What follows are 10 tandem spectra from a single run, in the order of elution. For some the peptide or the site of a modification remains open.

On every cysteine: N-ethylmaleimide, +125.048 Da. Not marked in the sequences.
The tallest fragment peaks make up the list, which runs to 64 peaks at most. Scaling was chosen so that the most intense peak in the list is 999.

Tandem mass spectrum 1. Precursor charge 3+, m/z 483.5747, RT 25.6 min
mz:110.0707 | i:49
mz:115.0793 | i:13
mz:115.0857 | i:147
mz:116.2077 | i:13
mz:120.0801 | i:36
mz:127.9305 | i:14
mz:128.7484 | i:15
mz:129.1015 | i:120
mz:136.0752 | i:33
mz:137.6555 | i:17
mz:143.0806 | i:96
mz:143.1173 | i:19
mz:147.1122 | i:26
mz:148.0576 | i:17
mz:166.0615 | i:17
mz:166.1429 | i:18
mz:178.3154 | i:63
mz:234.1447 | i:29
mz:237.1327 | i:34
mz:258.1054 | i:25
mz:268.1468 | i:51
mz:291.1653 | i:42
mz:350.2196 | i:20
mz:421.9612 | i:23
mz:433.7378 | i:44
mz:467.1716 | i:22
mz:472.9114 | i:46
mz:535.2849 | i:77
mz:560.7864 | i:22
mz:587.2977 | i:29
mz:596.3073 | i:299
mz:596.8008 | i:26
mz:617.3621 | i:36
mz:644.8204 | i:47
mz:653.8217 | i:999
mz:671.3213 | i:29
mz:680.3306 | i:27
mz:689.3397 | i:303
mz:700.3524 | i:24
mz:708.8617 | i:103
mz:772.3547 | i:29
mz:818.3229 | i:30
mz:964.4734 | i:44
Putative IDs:
1. AADARPSGSTPFGSK: almost certain, 99%
Mods: none
Share of listed intensity explained: 76%
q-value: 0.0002
Peaks accounted for: 147.1122 [y1]; 234.1447 [y2]; 291.1653 [y3]; 535.2849 [y5]; 268.1468 [y5^2+]; 964.4734 [y10]; 560.7864 [y11^2+]; 596.3073 [y12^2+]; 653.8217 [y13^2+]; 689.3397 [y14^2+]; 143.0806 [b2]; 258.1054 [b3]; 129.1015 [y1-H2O]; 587.2977 [y12-H2O^2+]; 644.8204 [y13-H2O^2+]; 680.3306 [y14-H2O^2+]; 115.0857 [a2]; 120.0801 [imm. F]

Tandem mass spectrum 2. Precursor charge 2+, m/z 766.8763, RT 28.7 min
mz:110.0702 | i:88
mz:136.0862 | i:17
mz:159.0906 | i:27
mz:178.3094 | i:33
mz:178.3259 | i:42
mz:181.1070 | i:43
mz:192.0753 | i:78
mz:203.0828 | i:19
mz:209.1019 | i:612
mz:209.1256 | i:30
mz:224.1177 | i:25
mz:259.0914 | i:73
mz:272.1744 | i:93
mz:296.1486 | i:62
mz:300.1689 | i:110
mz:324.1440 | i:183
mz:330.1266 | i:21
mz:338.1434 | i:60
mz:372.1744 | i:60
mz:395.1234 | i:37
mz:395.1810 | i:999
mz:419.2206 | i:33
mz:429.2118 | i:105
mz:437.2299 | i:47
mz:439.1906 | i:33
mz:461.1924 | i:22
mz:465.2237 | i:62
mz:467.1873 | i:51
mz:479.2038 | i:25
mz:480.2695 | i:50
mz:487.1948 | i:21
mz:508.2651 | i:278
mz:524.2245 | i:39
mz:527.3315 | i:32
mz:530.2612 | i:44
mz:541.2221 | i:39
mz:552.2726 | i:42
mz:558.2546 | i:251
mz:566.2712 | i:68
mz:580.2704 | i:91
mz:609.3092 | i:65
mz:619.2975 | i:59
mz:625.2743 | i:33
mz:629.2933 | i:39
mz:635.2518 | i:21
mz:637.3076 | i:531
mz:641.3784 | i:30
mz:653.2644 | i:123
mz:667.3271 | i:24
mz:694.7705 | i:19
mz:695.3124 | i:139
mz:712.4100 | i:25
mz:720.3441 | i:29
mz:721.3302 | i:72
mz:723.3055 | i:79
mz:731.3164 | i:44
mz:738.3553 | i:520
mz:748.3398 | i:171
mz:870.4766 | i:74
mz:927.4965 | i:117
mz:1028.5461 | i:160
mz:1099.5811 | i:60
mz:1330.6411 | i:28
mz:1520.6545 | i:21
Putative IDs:
1. MASGSATGGTANPAIAR: highly likely, 90%
Mods: none
Share of listed intensity explained: 8%
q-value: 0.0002
Peaks accounted for: 527.3315 [y5]; 641.3784 [y6]; 712.4100 [y7]; 870.4766 [y9]; 927.4965 [y10]; 1028.5461 [y11]; 1099.5811 [y12]; 203.0828 [b2]; 487.1948 [b6-H2O]

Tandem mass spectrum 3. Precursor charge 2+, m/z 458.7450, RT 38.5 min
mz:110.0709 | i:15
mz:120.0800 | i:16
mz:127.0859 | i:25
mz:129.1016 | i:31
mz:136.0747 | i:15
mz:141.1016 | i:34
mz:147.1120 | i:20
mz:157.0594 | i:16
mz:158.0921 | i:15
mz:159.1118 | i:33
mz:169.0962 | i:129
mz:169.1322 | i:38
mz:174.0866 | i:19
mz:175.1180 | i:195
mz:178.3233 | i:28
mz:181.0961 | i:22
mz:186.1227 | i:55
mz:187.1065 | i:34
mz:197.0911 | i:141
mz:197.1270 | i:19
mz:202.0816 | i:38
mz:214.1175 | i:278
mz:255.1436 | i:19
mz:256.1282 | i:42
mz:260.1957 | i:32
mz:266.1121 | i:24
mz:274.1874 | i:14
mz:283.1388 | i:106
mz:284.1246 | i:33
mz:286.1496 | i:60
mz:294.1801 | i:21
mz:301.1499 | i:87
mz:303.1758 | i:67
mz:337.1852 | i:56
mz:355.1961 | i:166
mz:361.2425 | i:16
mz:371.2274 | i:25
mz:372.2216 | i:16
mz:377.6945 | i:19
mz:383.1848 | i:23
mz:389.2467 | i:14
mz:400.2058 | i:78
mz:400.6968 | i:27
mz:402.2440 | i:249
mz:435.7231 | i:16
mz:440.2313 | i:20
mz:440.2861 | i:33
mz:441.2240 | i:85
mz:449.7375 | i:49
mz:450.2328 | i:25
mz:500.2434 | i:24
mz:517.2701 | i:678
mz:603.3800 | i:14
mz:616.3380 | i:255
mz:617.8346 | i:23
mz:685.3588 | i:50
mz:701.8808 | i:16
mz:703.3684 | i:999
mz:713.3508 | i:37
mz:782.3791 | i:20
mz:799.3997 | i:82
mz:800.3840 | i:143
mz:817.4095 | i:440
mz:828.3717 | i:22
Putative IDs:
1. VNSVDVQR: almost certain, 99%
Mods: none
Share of listed intensity explained: 81%
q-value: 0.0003
Peaks accounted for: 175.1180 [y1]; 303.1758 [y2]; 402.2440 [y3]; 517.2701 [y4]; 616.3380 [y5]; 703.3684 [y6]; 817.4095 [y7]; 214.1175 [b2]; 301.1499 [b3]; 158.0921 [y1-NH3]; 286.1496 [y2-NH3]; 500.2434 [y4-NH3]; 685.3588 [y6-H2O]; 799.3997 [y7-H2O]; 800.3840 [y7-NH3]; 400.2058 [y7-H2O^2+]; 400.6968 [y7-NH3^2+]; 197.0911 [b2-NH3]; 283.1388 [b3-H2O]; 284.1246 [b3-NH3]; 186.1227 [a2]; 449.7375 [prec-H2O^2+]; 450.2328 [prec-NH3^2+]; 159.1118 [int. SV-CO]; 169.0962 [int. SV-H2O]; 174.0866 [int. NS-CO]; 187.1065 [int. SV]; 202.0816 [int. NS]

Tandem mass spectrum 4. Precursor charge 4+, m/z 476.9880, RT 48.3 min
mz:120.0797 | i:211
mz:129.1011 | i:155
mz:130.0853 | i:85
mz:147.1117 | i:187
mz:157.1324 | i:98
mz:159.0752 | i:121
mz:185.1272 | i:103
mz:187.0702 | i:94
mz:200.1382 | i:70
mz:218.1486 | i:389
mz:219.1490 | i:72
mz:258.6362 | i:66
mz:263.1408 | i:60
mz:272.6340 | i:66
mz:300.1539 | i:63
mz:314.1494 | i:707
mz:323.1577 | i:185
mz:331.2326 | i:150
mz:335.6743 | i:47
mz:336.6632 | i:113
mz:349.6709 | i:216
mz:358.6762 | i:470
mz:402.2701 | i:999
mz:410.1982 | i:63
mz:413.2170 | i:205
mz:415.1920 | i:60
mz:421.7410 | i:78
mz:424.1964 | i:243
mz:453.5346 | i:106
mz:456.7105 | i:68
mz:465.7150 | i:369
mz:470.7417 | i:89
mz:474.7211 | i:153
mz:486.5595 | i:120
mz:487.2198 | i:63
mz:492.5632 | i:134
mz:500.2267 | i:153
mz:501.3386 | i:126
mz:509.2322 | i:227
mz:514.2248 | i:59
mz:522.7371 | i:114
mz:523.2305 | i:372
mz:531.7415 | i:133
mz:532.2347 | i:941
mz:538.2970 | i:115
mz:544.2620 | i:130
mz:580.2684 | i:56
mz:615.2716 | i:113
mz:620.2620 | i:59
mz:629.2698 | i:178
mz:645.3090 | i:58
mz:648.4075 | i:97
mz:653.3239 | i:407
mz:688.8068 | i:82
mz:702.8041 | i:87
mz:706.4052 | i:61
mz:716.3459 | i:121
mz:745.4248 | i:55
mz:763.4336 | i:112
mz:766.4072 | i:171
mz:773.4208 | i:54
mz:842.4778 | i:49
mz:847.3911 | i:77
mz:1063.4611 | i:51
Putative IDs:
1. RYSHTAMTN(-17.03)PDFVALAK: more likely than not, 75%
2. other: less likely, 25%
Peaks accounted for: 147.1117 [y1]; 218.1486 [y2]; 331.2326 [y3]; 402.2701 [y4]; 501.3386 [y5]; 648.4075 [y6]; 763.4336 [y7]; 544.2620 [b4]; 272.6340 [b4^2+]; 645.3090 [b5]; 323.1577 [b5^2+]; 716.3459 [b6]; 358.6762 [b6^2+]; 847.3911 [b7]; 424.1964 [b7^2+]; 474.7211 [b8^2+]; 523.2305 [b9^2+]; 629.2698 [b11^2+]; 702.8041 [b12^2+]; 129.1011 [y1-H2O]; 130.0853 [y1-NH3]; 200.1382 [y2-H2O]; 745.4248 [y7-H2O]; 842.4778 [y8-H2O]; 421.7410 [y8-H2O^2+]; 470.7417 [y9-NH3^2+]; 314.1494 [b5-H2O^2+]; 349.6709 [b6-H2O^2+]; 415.1920 [b7-H2O^2+]; 465.7150 [b8-H2O^2+]; 514.2248 [b9-H2O^2+]; 620.2620 [b11-H2O^2+]; 157.1324 [int. AL-CO]; 185.1272 [int. AL]; 120.0797 [imm. F]

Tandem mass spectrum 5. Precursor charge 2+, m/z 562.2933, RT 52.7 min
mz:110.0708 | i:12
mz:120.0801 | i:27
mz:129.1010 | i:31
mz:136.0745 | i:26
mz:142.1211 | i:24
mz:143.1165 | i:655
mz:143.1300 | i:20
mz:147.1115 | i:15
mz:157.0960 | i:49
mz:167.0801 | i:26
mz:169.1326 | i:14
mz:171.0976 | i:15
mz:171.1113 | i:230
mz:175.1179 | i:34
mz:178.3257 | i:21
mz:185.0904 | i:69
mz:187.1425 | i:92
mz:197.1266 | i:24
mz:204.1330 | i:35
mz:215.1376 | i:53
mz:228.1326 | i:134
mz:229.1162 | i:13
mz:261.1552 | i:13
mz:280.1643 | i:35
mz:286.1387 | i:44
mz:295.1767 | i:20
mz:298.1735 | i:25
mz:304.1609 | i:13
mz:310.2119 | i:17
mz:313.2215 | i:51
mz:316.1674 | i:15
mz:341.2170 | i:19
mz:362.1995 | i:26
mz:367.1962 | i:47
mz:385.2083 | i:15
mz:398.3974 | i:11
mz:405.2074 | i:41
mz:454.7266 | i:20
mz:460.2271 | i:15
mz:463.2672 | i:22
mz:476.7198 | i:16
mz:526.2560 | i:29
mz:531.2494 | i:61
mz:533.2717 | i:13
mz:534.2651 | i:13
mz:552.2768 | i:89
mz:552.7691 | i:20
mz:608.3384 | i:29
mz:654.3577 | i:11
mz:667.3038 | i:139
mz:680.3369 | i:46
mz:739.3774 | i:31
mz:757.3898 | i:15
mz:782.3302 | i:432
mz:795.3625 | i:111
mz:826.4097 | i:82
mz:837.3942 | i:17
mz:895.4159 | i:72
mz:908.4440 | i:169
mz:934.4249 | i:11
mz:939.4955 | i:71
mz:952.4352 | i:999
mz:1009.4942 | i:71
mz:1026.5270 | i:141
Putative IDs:
1. PSLSMQLYGK: almost certain, 99%
Mods: none
Share of listed intensity explained: 17%
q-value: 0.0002
Peaks accounted for: 147.1115 [y1]; 204.1330 [y2]; 367.1962 [y3]; 608.3384 [y5]; 739.3774 [y6]; 826.4097 [y7]; 939.4955 [y8]; 1026.5270 [y9]; 185.0904 [b2]; 298.1735 [b3]; 385.2083 [b4]; 757.3898 [b7]; 129.1010 [y1-H2O]; 1009.4942 [y9-NH3]; 167.0801 [b2-H2O]; 280.1643 [b3-H2O]; 157.0960 [a2]; 136.0745 [imm. Y]

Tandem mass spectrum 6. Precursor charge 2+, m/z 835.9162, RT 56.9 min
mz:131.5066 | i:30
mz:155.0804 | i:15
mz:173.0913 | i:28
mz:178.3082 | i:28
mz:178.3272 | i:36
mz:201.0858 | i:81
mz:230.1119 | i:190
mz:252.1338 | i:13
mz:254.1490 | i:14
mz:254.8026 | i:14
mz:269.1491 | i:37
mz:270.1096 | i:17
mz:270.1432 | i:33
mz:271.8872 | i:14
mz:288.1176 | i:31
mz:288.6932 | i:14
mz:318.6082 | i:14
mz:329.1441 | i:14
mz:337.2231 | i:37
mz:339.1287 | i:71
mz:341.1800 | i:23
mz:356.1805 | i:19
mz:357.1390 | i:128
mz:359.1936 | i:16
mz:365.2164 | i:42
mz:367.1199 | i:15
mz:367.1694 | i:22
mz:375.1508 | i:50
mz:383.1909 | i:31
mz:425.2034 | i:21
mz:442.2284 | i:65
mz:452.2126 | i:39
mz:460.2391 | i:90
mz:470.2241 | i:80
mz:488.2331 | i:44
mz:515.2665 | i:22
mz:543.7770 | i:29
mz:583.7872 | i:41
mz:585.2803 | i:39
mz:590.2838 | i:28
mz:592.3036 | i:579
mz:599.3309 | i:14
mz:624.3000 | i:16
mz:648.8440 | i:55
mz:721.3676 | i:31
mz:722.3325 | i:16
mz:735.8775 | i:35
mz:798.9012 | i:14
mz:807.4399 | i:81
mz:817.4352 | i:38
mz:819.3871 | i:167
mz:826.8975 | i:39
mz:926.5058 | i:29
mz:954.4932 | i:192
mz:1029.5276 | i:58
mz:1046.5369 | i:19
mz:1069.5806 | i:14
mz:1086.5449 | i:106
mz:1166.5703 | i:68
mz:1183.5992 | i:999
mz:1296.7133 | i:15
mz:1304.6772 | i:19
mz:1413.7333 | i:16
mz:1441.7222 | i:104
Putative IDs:
1. AESSLPGPLPHFAHPN: almost certain, 99%
Mods: none
Share of listed intensity explained: 77%
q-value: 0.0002
Peaks accounted for: 230.1119 [y2]; 367.1694 [y3]; 722.3325 [y6]; 819.3871 [y7]; 1029.5276 [y9]; 515.2665 [y9^2+]; 1183.5992 [y11]; 592.3036 [y11^2+]; 648.8440 [y12^2+]; 735.8775 [y14^2+]; 201.0858 [b2]; 288.1176 [b3]; 375.1508 [b4]; 488.2331 [b5]; 585.2803 [b6]; 1086.5449 [b11]; 543.7770 [b11^2+]; 1304.6772 [b13]; 1441.7222 [b14]; 721.3676 [b14^2+]; 1166.5703 [y11-NH3]; 583.7872 [y11-NH3^2+]; 270.1096 [b3-H2O]; 357.1390 [b4-H2O]; 470.2241 [b5-H2O]; 624.3000 [b7-H2O]; 173.0913 [a2]; 460.2391 [a5]; 826.8975 [prec-H2O^2+]; 155.0804 [int. PG]; 252.1338 [int. PGP]; 365.2164 [int. LPGP]; 590.2838 [int. PHFAH]; 599.3309 [int. PGPLPH]

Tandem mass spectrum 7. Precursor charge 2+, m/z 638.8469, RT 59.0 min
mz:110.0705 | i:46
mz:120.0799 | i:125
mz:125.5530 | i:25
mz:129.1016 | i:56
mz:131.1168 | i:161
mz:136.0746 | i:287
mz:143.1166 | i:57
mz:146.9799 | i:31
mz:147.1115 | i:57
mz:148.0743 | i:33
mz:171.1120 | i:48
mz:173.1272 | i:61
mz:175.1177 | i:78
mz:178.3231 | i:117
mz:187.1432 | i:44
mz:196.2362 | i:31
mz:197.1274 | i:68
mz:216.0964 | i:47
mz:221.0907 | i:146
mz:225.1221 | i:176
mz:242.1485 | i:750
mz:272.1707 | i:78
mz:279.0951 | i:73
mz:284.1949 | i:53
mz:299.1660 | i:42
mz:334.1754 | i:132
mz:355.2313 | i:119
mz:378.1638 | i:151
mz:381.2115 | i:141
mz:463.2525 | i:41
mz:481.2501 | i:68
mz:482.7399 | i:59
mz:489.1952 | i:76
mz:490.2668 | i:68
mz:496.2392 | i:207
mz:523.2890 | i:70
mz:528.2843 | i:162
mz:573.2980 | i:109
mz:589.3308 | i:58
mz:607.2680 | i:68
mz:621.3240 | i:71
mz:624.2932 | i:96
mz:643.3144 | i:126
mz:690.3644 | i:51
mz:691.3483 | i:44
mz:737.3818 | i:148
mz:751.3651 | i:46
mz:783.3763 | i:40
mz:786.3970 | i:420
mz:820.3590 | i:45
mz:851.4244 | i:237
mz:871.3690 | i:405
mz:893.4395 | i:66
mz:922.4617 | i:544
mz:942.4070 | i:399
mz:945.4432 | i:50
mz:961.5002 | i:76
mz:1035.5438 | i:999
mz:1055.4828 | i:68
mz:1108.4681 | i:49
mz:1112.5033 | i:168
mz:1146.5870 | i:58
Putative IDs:
1. LQIANLQN(+0.98)SFK: almost certain, 99%
Mods: deamidation on N8
Share of listed intensity explained: 47%
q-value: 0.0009
Peaks accounted for: 147.1115 [y1]; 381.2115 [y3]; 496.2392 [y4]; 624.2932 [y5]; 737.3818 [y6]; 851.4244 [y7]; 922.4617 [y8]; 1035.5438 [y9]; 242.1485 [b2]; 355.2313 [b3]; 129.1016 [y1-H2O]; 607.2680 [y5-NH3]; 1146.5870 [y10-NH3]; 573.2980 [y10-H2O^2+]; 225.1221 [b2-NH3]; 523.2890 [b5-NH3]; 120.0799 [imm. F]

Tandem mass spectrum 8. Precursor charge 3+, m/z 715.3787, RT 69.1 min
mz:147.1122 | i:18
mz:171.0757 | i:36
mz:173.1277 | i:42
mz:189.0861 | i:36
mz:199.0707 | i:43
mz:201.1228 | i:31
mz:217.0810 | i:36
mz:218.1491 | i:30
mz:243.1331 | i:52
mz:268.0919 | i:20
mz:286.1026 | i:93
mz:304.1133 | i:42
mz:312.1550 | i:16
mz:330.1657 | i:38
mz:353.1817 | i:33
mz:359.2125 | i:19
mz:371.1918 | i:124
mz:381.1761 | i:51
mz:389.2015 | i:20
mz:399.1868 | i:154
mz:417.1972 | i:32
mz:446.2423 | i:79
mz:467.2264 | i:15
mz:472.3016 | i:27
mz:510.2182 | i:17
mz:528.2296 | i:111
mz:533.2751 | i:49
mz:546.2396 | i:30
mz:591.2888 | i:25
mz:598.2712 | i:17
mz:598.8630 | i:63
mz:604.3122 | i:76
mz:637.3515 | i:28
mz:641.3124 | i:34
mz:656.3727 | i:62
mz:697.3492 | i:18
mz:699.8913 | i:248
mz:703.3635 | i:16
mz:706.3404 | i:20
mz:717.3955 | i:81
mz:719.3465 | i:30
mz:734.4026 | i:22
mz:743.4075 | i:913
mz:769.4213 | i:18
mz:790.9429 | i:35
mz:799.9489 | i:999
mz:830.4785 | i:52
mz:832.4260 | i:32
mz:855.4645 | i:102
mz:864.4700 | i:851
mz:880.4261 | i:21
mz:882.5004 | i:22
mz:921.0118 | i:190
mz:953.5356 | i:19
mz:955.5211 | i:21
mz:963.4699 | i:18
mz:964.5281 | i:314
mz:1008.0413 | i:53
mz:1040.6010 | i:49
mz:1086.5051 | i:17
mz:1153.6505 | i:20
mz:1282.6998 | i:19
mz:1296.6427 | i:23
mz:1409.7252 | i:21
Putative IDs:
1. Q(+0.98)SSLELSSDRPIILASPMAK: almost certain, 99%
Mods: deamidation on Q1
Share of listed intensity explained: 87%
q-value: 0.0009
Peaks accounted for: 147.1122 [y1]; 218.1491 [y2]; 446.2423 [y4]; 533.2751 [y5]; 604.3122 [y6]; 717.3955 [y7]; 830.4785 [y8]; 598.8630 [y11^2+]; 656.3727 [y12^2+]; 699.8913 [y13^2+]; 743.4075 [y14^2+]; 799.9489 [y15^2+]; 864.4700 [y16^2+]; 921.0118 [y17^2+]; 964.5281 [y18^2+]; 1008.0413 [y19^2+]; 217.0810 [b2]; 304.1133 [b3]; 417.1972 [b4]; 546.2396 [b5]; 201.1228 [y2-NH3]; 734.4026 [y14-H2O^2+]; 790.9429 [y15-H2O^2+]; 855.4645 [y16-H2O^2+]; 955.5211 [y18-H2O^2+]; 199.0707 [b2-H2O]; 286.1026 [b3-H2O]; 399.1868 [b4-H2O]; 528.2296 [b5-H2O]; 641.3124 [b6-H2O]; 1086.5051 [b10-H2O]; 1296.6427 [b12-H2O]; 1409.7252 [b13-H2O]; 189.0861 [a2]; 389.2015 [a4]; 243.1331 [int. LE]; 312.1550 [int. SLE-H2O]; 330.1657 [int. SLE]

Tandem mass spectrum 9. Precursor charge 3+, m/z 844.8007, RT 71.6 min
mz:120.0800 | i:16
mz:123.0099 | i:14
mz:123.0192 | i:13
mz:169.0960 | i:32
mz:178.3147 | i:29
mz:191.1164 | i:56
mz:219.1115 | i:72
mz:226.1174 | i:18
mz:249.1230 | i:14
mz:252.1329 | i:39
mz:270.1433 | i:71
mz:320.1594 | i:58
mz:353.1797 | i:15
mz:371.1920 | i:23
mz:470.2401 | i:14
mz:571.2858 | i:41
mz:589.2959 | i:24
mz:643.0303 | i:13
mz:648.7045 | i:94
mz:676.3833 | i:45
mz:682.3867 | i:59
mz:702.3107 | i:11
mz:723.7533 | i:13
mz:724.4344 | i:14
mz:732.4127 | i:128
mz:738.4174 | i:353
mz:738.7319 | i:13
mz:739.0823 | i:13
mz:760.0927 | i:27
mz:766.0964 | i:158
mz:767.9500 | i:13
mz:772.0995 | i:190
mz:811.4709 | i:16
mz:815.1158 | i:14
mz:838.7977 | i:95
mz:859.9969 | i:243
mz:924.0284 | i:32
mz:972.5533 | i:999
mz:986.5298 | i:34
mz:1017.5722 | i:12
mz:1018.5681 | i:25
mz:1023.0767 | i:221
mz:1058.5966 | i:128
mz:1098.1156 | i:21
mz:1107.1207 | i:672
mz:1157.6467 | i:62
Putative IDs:
1. AFTPATPQPSSPRPQSLLLLGPTR: highly likely, 90%
Mods: none
Share of listed intensity explained: 84%
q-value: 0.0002
Peaks accounted for: 724.4344 [y13^2+]; 767.9500 [y14^2+]; 811.4709 [y15^2+]; 859.9969 [y16^2+]; 924.0284 [y17^2+]; 972.5533 [y18^2+]; 1023.0767 [y19^2+]; 1058.5966 [y20^2+]; 1107.1207 [y21^2+]; 738.4174 [y21^3+]; 1157.6467 [y22^2+]; 772.0995 [y22^3+]; 219.1115 [b2]; 320.1594 [b3]; 589.2959 [b6]; 1098.1156 [y21-H2O^2+]; 470.2401 [b5-H2O]; 571.2858 [b6-H2O]; 986.5298 [b19-H2O^2+]; 191.1164 [a2]; 838.7977 [prec-H2O^3+]; 169.0960 [int. PA]; 226.1174 [int. PQ]; 249.1230 [int. FT]; 252.1329 [int. TPA-H2O]; 270.1433 [int. TPA]; 371.1920 [int. TPAT]; 120.0800 [imm. F]

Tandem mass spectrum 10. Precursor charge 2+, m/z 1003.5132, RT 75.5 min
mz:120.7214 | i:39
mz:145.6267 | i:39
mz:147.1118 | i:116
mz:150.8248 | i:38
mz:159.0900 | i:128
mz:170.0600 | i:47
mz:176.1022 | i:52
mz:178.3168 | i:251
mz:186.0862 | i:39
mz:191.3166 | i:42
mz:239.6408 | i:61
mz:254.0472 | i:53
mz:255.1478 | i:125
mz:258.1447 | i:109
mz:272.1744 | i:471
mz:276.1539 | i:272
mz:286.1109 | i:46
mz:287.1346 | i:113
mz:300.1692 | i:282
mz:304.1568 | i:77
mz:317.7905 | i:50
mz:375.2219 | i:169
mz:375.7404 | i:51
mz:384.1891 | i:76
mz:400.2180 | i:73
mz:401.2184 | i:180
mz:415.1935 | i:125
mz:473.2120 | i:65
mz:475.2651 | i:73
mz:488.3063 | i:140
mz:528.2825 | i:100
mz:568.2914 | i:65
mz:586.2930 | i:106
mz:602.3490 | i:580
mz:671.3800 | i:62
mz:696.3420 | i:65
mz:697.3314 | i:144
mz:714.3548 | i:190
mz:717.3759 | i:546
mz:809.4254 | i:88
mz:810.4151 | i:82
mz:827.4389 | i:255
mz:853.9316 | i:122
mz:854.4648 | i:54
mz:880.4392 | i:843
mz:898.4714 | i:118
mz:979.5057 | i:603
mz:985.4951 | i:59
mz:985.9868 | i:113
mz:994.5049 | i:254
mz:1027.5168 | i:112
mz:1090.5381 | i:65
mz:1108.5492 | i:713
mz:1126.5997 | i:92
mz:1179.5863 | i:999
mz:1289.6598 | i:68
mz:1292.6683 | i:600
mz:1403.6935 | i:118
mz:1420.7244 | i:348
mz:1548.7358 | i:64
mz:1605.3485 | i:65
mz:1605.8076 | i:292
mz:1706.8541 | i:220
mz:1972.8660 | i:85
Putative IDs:
1. WLTGQQLAEVYN(+0.98)NLVEK: almost certain, 98%
Mods: deamidation on N12
Share of listed intensity explained: 84%
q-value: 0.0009
Peaks accounted for: 147.1118 [y1]; 276.1539 [y2]; 375.2219 [y3]; 488.3063 [y4]; 602.3490 [y5]; 717.3759 [y6]; 880.4392 [y7]; 979.5057 [y8]; 1108.5492 [y9]; 1179.5863 [y10]; 1292.6683 [y11]; 1420.7244 [y12]; 1605.8076 [y14]; 1706.8541 [y15]; 853.9316 [y15^2+]; 300.1692 [b2]; 401.2184 [b3]; 586.2930 [b5]; 714.3548 [b6]; 827.4389 [b7]; 898.4714 [b8]; 1027.5168 [b9]; 1289.6598 [b11]; 258.1447 [y2-H2O]; 1090.5381 [y9-H2O]; 1403.6935 [y12-NH3]; 568.2914 [b5-H2O]; 696.3420 [b6-H2O]; 697.3314 [b6-NH3]; 809.4254 [b7-H2O]; 810.4151 [b7-NH3]; 272.1744 [a2]; 994.5049 [prec-H2O^2+]; 186.0862 [int. GQ]; 287.1346 [int. TGQ]; 400.2180 [int. LTGQ]; 415.1935 [int. TGQQ]; 159.0900 [imm. W]

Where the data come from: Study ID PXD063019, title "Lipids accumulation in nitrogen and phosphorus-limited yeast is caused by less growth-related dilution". The study covers Yarrowia lipolytica and Rhodotorula toruloides. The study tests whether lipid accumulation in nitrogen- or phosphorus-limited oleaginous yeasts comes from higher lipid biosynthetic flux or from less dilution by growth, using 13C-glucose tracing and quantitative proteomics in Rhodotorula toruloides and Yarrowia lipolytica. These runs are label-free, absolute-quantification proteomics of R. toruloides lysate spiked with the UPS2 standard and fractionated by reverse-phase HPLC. Sample conditions: strain: IFO0880; material: cells; method: label-free data-dependent acquisition, Orbitrap Fusion Lumos. Protein cleavage by trypsin. MS2 fragmentation method: HCD.